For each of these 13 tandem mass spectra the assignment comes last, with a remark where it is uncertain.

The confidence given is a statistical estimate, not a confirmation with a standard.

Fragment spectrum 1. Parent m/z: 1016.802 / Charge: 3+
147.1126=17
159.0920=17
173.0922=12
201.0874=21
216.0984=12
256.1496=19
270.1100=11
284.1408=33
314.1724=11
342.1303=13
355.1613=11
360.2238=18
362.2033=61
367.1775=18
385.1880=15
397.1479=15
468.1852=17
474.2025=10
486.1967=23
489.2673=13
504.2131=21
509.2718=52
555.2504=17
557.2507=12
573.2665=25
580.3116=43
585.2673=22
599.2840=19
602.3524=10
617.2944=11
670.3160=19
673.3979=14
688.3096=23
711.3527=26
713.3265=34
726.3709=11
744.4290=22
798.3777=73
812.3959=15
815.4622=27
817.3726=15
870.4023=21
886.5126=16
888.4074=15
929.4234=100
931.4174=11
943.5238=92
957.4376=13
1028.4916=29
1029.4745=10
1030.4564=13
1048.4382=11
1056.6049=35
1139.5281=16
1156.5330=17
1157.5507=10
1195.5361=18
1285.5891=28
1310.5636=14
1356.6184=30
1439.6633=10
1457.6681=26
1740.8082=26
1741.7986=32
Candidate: EAMTAIAEAC[Carbamidomethyl]M[Oxidation]LPWTAEQVMSMAFSQK
Estimated confidence: 0.90
Lower-ranked matches: none in contention
Modified residues: carbamidomethylation on C10 and oxidation on M11; Calculated monoisotopic mass: 3047.3571 Da; Intensity explained: 64%; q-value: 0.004; Protein match: Cytoskeleton-associated protein 5 (Ckap5, A0A8C2M2M6)
Matched peaks: 147.11 = y_1, 159.09 = immonium W, 173.09 = a_2, 201.09 = b_2, 216.10 = internal-SQ, 284.14 = internal-PW, 314.17 = internal-IAE, 362.20 = y_3, 367.18 = internal-PWT-H2O, 385.19 = internal-PWT, 486.20 = b_5-H2O, 504.21 = b_5, 509.27 = y_4, 580.31 = y_5, 585.27 = internal-PWTAE, 599.28 = b_6-H2O, 617.29 = b_6, 670.32 = b_7-H2O, 711.35 = y_6, 713.33 = internal-PWTAEQ, 798.38 = y_7, 817.37 = b_8, 870.40 = b_9-H2O, 888.41 = b_9, 929.42 = y_8, 1028.49 = y_9, 1048.44 = b_10, 1139.53 = y_10-NH3, 1156.53 = y_10, 1285.59 = y_11, 1356.62 = y_12, 1439.66 = y_13-H2O, 1457.67 = y_13, 1740.81 = y_15, 1741.80 = y_15 isotope

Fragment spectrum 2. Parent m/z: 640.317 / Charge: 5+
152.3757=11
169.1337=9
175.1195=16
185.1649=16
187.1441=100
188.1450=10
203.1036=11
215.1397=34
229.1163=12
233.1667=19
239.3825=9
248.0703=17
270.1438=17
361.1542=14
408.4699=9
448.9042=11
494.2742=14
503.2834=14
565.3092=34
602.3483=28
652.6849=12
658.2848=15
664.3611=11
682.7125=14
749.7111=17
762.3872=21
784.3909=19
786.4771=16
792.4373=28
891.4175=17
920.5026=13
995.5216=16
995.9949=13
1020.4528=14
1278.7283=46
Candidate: TLSC[Carbamidomethyl]LSTSTDAASVVHSTDLVVEAIVENLK, carrying a calcium ion in place of two protons (+37.947 Da) at an undetermined site
Estimated confidence: 0.40
Lower-ranked matches: none in contention
Matched peaks: 187.14 = a_2, 188.15 = a_2 isotope, 215.14 = b_2, 361.15 = internal-LSC[Carbamidomethyl], 503.28 = y_4, 602.35 = y_5, 749.71 = y_21+++, 784.39 = y_14++, 786.48 = y_7, 995.52 = y_18++

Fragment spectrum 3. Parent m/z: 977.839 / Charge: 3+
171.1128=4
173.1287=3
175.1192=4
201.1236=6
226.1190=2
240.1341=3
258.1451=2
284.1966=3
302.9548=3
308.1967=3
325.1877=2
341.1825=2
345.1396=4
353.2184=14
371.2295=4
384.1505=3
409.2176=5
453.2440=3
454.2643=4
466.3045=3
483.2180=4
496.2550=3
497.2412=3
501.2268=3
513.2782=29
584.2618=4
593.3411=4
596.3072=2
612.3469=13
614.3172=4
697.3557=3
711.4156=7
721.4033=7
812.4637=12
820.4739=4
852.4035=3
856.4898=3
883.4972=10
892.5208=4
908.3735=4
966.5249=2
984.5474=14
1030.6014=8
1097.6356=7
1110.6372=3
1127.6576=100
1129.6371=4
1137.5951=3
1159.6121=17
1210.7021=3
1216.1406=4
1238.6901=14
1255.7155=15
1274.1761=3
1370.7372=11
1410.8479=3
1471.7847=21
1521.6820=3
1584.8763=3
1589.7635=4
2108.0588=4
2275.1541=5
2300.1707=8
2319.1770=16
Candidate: VGSAADIPINISETDLSLLTATVVPPSGR + a potassium ion in place of a proton (+37.956 Da) (site open)
Estimated confidence: 0.40
Lower-ranked matches: none in contention
Matched peaks: 175.12 = y_1, 226.12 = b_3-H2O, 325.19 = internal-PIN, 345.14 = internal-SAAD, 371.23 = internal-ATVV, 483.22 = b_6-H2O, 496.26 = y_5-NH3, 501.23 = b_6, 513.28 = y_5, 596.31 = b_7-H2O, 612.35 = y_6, 614.32 = b_7, 711.42 = y_7, 812.46 = y_8, 883.50 = y_9, 966.52 = y_10-H2O, 984.55 = y_10, 1097.64 = y_11, 1159.61 = y_22++, 1210.70 = y_12, 1216.14 = y_23++, 1410.85 = y_14, 1521.68 = b_15, 2108.06 = y_20, 2300.17 = y_22-H2O

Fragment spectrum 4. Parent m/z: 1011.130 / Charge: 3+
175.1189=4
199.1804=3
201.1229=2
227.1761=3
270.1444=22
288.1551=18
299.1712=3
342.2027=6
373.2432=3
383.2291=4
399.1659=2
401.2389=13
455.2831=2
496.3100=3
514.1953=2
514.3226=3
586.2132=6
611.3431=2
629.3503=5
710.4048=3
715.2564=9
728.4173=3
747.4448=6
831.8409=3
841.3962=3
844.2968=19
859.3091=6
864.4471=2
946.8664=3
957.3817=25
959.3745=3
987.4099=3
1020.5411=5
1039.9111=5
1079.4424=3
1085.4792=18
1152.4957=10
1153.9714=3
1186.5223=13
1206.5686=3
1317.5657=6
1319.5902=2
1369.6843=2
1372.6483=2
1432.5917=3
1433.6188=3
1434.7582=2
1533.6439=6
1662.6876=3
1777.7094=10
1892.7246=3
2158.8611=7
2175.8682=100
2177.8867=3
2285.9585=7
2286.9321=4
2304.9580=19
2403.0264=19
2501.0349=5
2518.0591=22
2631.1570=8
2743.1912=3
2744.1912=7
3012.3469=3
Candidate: DGIHNVEGVAVDWMGN[Deamidated]NLYWTDDGPKK
Estimated confidence: 0.20
Lower-ranked matches: DGIHNVEGVAVDWMGNN[Deamidated]LYWTDDGPKK, probability 0.20
Matched peaks (top candidate): 1206.57 = b_12

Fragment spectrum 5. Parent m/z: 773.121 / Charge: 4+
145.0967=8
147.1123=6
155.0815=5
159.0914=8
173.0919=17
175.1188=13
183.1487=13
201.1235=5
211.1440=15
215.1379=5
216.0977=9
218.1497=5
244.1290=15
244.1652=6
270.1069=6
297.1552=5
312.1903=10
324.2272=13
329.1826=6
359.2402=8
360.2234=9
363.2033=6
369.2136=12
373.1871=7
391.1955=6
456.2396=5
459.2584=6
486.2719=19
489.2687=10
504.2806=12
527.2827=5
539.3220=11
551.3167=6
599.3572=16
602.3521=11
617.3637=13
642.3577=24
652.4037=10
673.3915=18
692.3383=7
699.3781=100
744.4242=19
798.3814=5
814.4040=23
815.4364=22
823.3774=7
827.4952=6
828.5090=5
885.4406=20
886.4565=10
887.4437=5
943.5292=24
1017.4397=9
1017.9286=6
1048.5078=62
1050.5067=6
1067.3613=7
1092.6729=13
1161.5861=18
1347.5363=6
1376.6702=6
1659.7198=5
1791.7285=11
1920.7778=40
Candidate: GTEWVDPEDPTVIAENELLGAAAAIEAAAK plus a calcium ion in place of two protons (+37.947 Da), site not determined
Estimated confidence: 0.40
Lower-ranked matches: none in contention
Matched peaks: 145.10 = y_3++, 147.11 = y_1, 159.09 = immonium W, 201.12 = y_2-NH3, 218.15 = y_2, 270.11 = b_3-H2O, 360.22 = y_4, 489.27 = y_5, 602.35 = y_6, 673.39 = y_7, 744.42 = y_8, 943.53 = y_11, 1791.73 = b_16, 1920.78 = b_17

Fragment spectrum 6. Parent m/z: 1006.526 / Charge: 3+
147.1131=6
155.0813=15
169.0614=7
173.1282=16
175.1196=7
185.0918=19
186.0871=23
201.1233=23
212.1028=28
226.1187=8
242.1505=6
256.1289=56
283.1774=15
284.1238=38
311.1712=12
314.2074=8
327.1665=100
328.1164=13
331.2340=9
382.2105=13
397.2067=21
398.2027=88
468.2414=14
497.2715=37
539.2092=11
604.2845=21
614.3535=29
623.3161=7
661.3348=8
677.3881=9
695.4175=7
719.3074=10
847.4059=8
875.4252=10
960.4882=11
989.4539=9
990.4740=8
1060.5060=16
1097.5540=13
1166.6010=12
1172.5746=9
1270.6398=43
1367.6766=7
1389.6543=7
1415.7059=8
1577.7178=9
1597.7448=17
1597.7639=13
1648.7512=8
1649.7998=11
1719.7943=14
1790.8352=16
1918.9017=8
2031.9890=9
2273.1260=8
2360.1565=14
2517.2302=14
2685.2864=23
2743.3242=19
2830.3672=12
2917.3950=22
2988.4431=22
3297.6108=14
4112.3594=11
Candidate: unidentified

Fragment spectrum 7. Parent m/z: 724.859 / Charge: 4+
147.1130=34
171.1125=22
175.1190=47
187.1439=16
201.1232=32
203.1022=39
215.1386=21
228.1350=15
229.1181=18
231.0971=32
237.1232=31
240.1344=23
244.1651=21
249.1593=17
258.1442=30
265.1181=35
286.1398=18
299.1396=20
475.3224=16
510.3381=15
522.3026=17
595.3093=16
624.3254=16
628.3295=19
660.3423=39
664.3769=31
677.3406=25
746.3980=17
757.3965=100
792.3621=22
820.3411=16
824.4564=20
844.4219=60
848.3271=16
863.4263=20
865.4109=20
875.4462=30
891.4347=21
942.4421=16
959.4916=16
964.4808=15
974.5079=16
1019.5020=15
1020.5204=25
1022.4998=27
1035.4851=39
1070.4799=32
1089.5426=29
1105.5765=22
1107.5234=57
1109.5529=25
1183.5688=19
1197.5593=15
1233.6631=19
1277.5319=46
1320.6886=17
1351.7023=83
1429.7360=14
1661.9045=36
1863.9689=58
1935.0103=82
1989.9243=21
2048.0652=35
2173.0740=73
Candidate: TEDSGTEQLASDVELSKEESWVSIKK isolated at M+1
Estimated confidence: 0.90
Lower-ranked matches: none in contention
Modified residues: none; Calculated monoisotopic mass: 2894.4033 Da; Intensity explained: 22%; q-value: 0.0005
Matched peaks: 147.11 = y_1, 203.10 = a_2, 231.10 = b_2, 475.32 = y_4, 848.33 = b_8, 959.49 = y_17-NH3++, 1105.58 = y_9, 1233.66 = y_10, 1661.90 = y_14, 1863.97 = y_16, 1935.01 = y_17, 2048.07 = y_18

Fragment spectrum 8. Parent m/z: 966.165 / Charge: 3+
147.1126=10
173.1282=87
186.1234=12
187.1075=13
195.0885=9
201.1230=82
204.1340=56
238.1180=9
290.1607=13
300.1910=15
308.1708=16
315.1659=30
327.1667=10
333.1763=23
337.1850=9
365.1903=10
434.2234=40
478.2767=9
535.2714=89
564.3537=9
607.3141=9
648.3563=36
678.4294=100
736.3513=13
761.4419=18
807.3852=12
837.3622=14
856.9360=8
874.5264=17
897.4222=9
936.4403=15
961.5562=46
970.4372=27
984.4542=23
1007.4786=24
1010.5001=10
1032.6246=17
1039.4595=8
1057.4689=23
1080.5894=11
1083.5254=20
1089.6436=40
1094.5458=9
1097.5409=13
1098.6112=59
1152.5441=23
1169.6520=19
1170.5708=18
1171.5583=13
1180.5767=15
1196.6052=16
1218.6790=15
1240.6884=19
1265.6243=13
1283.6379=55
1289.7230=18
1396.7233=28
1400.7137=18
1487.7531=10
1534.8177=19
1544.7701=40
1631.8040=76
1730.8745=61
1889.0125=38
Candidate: VAHGLEEAEAPGTVSSAAEGPKEPPVLPR isolated at M+1
Estimated confidence: 0.99
Lower-ranked matches: none in contention
Modified residues: none; Calculated monoisotopic mass: 2894.4774 Da; Intensity explained: 23%; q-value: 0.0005; Protein match: NudC domain-containing protein 3 (Nudcd3, G3HMA9)
Matched peaks: 290.16 = b_3-H2O, 308.17 = b_3, 327.17 = internal-APGT, 365.19 = b_4, 478.28 = b_5, 564.35 = y_5-NH3, 607.31 = b_6, 678.43 = y_6, 736.35 = b_7, 807.39 = b_8, 936.44 = b_9, 1007.48 = b_10, 1032.62 = y_9, 1089.64 = y_10, 1218.68 = y_11, 1289.72 = y_12, 1534.82 = y_15, 1889.01 = y_19

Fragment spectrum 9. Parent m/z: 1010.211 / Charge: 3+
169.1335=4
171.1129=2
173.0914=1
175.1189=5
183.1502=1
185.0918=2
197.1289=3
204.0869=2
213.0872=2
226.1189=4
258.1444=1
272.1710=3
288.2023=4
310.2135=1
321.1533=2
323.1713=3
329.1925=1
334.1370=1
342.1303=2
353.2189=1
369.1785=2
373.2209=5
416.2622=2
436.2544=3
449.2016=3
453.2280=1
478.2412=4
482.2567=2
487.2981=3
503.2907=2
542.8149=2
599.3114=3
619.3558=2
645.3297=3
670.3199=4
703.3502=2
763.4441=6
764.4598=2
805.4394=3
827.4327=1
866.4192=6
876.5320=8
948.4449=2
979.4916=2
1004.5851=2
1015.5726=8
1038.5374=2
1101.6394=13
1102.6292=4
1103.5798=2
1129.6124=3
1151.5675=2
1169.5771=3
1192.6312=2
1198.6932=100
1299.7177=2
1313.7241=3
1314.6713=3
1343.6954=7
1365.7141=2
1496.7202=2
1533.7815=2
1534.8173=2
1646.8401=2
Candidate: GLLSEPGPSSLM[Oxidation]PVLGYDPPQLYLAQLR isolated at M+1
Estimated confidence: 0.85
Lower-ranked matches: none in contention
Modified residues: oxidation on M12; Calculated monoisotopic mass: 3026.5787 Da; Intensity explained: 63%; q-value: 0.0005
Matched peaks: 169.13 = internal-PV-CO, 171.11 = b_2, 175.12 = y_1, 185.09 = internal-PS, 197.13 = internal-PV, 213.09 = internal-DP, 226.12 = internal-PQ, 288.20 = y_2, 310.21 = internal-PVL, 323.17 = internal-PPQ, 353.22 = b_4-H2O, 416.26 = y_3, 436.25 = internal-PPQL, 449.20 = internal-LGYD, 482.26 = b_5-H2O, 487.30 = y_4, 542.81 = y_9-NH3++, 763.44 = y_6, 876.53 = y_7, 1004.59 = y_8, 1038.54 = b_11, 1101.64 = y_9, 1198.69 = y_10, 1313.72 = y_11

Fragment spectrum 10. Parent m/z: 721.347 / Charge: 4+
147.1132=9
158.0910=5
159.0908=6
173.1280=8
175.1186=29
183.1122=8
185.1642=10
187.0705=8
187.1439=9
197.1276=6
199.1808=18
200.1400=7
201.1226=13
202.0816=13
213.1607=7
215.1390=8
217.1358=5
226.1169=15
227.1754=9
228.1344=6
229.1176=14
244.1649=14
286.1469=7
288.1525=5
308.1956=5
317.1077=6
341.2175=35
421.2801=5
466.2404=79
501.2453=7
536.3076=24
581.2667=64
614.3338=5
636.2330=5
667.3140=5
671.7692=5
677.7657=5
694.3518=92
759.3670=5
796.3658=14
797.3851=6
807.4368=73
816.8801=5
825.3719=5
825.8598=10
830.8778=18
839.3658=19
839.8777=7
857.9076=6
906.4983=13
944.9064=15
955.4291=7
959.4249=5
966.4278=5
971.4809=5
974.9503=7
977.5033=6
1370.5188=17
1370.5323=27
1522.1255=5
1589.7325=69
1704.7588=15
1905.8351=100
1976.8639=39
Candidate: SNDPQMVAENFVPPLLDAVLIDYQR, carrying a calcium ion in place of two protons (+37.947 Da) at an undetermined site
Estimated confidence: 0.40
Lower-ranked matches: none in contention
Matched peaks: 158.09 = y_1-NH3, 175.12 = y_1, 185.16 = internal-VL-CO, 187.07 = internal-DA, 197.13 = internal-VP, 199.18 = internal-LL-CO, 201.12 = internal-LD-CO, 202.08 = b_2, 213.16 = internal-VL, 226.12 = internal-PQ, 227.18 = internal-LL, 229.12 = internal-LD, 286.15 = y_2-NH3, 308.20 = internal-PPL, 317.11 = b_3, 421.28 = internal-PPLL, 466.24 = y_3, 536.31 = internal-PPLLD, 581.27 = y_4, 694.35 = y_5, 807.44 = y_6, 906.50 = y_7, 1370.53 = b_12, 1905.84 = b_17, 1976.86 = b_18

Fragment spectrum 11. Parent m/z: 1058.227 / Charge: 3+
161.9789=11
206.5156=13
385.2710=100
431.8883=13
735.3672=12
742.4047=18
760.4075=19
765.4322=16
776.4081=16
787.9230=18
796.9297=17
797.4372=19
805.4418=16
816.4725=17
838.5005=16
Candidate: FILLEC[Carbamidomethyl]ATADAVVRLSGSSLGSFTAEQLSK isolated at M+2
Estimated confidence: 0.40
Lower-ranked matches: RYAGQSIQSTPTSISEMIKPASAPPAIQQL isolated at M+2, probability 0.15
Matched peaks (top candidate): 776.41 = b_6

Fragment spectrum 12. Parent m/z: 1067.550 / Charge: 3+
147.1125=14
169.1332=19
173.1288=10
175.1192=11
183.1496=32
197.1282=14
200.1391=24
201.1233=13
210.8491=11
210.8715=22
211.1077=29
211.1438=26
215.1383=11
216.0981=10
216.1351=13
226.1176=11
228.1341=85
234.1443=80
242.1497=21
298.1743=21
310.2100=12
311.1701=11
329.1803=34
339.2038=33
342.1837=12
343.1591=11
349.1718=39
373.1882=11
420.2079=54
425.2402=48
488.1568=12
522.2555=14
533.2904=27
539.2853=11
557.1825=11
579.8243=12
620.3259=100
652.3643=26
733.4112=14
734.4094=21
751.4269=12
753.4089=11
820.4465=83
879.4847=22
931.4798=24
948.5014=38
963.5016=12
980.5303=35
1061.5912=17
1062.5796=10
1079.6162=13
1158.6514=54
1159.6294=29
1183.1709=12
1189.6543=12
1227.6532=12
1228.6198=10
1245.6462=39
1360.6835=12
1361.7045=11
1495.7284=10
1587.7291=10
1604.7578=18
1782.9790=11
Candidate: NLTPVLDNLVQM[Oxidation]IQDEDSPLQSLSLADSK isolated at M+1
Estimated confidence: 0.90
Lower-ranked matches: none in contention
Modified residues: oxidation on M12; Calculated monoisotopic mass: 3198.5966 Da; Intensity explained: 85%; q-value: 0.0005
Matched peaks: 147.11 = y_1, 169.13 = internal-PV-CO, 173.13 = internal-SL-CO, 183.15 = internal-PL-CO, 197.13 = internal-PV, 200.14 = a_2, 201.12 = internal-SL, 211.11 = b_2-NH3, 211.14 = internal-PL, 215.14 = internal-LT, 216.10 = internal-QS, 216.14 = y_2-H2O, 228.13 = b_2, 234.14 = y_2, 242.15 = internal-IQ, 298.17 = internal-TPV, 310.21 = internal-PVL, 311.17 = b_3-H2O, 329.18 = b_3, 339.20 = internal-PLQ, 343.16 = internal-LDN, 349.17 = y_3, 420.21 = y_4, 425.24 = internal-PVLD, 533.29 = y_5, 539.29 = internal-PVLDN, 579.82 = y_11++, 620.33 = y_6, 652.36 = internal-PVLDNL, 733.41 = y_7, 734.41 = y_7 isotope, 753.41 = b_7, 820.45 = y_8, 931.48 = y_9-NH3, 948.50 = y_9, 963.50 = b_9-NH3, 980.53 = b_9, 1061.59 = y_10, 1062.58 = b_10-NH3, 1079.62 = b_10, 1158.65 = y_11, 1189.65 = b_11-H2O, 1227.65 = y_12-H2O, 1228.62 = y_12-NH3, 1245.65 = y_12, 1360.68 = y_13, 1587.73 = y_15-NH3, 1604.76 = y_15

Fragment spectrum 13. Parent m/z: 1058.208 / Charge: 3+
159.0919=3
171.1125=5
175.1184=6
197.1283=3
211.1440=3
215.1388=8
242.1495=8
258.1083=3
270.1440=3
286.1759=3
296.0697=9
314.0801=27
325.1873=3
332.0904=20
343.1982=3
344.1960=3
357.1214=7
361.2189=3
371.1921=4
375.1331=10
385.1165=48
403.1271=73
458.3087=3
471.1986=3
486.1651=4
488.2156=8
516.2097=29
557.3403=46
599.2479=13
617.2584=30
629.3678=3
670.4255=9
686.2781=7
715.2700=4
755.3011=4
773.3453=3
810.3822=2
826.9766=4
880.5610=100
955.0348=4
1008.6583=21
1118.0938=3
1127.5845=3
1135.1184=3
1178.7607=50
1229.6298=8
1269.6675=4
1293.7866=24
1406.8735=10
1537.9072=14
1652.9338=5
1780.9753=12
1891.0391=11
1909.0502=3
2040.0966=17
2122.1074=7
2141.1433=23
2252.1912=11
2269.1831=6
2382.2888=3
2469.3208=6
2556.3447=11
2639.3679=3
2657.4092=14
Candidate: C[Pyro-carbamidomethyl]STAITSSLQTMQQDMIDGLKPLLPVSVR
Estimated confidence: 0.70
Lower-ranked matches: none in contention
Matched peaks: 171.11 = internal-GL, 175.12 = y_1, 197.13 = internal-PV, 211.14 = internal-PL, 215.14 = internal-IT, 242.15 = internal-LQ, 286.18 = internal-TAI, 314.08 = b_3-H2O, 325.19 = internal-LQT-H2O, 332.09 = b_3, 343.20 = internal-LQT, 344.20 = y_3-NH3, 361.22 = y_3, 375.13 = a_4, 385.12 = b_4-H2O, 403.13 = b_4, 488.22 = a_5, 516.21 = b_5, 557.34 = y_5, 599.25 = b_6-H2O, 617.26 = b_6, 670.43 = y_6, 686.28 = b_7-H2O, 826.98 = y_15++, 880.56 = y_8, 955.03 = y_17++, 1008.66 = y_9, 1178.76 = y_11, 1269.67 = y_23-H2O++, 1293.79 = y_12, 1406.87 = y_13, 1537.91 = y_14, 1652.93 = y_15, 1891.04 = y_17-H2O, 1909.05 = y_17, 2040.10 = y_18, 2141.14 = y_19, 2252.19 = y_20-NH3, 2269.18 = y_20, 2382.29 = y_21, 2469.32 = y_22, 2556.34 = y_23, 2639.37 = y_24-H2O, 2657.41 = y_24

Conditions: Sample from Cricetulus griseus. The study asks why mutant Chinese hamster ovary cells (CHO-MG) take up less polyamine and resist the polyamine synthesis inhibitor MGBG. Label-free membrane proteomics compared four biological replicates each of wild-type CHO and CHO-MG cells, alongside genome sequencing and knockdown or complementation of ATP13A3. Enzymatic digestion was performed using trypsin. MS used: Q Exactive HF. Where isotope peaks gave a fragment's charge, it was converted to its singly charged m/z.